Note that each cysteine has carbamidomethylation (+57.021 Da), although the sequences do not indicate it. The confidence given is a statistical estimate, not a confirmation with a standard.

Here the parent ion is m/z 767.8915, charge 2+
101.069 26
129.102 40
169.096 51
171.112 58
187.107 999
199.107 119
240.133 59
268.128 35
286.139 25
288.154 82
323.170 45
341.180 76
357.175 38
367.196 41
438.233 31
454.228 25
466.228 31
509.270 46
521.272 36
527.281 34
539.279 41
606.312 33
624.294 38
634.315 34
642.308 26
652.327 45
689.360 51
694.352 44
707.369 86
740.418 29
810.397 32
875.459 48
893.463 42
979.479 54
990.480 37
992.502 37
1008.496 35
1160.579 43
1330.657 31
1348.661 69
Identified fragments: y2 = 187.107; y3 = 288.154; y6 = 527.281; y10 = 893.463; b4 = 357.175; b5 = 454.228; b7 = 642.308; b9 = 810.397; b11 = 1008.496; b15 = 1348.661; y2-18 = 169.096; y4-18 = 341.180; y6-18 = 509.270; y8-18 = 707.369; y10-18 = 875.459; y13-18 = 1160.579; b7-18 = 624.294; b11-18 = 990.480; b15-18 = 1330.657; int(PT-28) = 171.112; int(PT) = 199.107; int(PAA) = 240.133; int(TPS-18) = 268.128; int(TPS) = 286.139; int(APTP) = 367.196; int(PTPAA) = 438.233; int(PTPAAT) = 539.279
Top hit: SAPTPSTPAPTPAATPA
Match confidence: 90%
Mods: none
Elemental formula: C67H107N17O24
Matched intensity: 82%
Cleavages seen: 7 of 16
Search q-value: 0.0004
Protein match: Eukaryotic translation initiation factor 3 subunit F (Eif3f, Q9DCH4)
Position in protein: 29-45
Species: Mus musculus

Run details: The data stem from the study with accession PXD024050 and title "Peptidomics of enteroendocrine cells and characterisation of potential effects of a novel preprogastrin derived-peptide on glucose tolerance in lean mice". The sample material stems from Mus musculus. Digestion enzyme: none used. The instrument used was Q Exactive.